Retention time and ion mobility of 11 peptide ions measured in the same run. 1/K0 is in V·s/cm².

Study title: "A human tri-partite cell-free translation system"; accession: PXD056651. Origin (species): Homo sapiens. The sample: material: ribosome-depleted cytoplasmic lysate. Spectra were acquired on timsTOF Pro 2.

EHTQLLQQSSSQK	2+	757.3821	16.8	0.995
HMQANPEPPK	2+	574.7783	13.6	0.854
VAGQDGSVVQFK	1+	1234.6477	41.9	1.542
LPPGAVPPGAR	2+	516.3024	36.1	0.866
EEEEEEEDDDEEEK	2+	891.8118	11.1	1.014
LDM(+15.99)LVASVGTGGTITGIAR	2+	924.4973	78.1	1.126
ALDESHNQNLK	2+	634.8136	12.9	0.929
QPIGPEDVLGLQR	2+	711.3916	75.9	0.988
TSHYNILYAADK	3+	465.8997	42.8	0.735
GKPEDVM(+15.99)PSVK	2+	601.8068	16.4	0.878
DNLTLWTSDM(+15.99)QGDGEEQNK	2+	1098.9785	75.2	1.198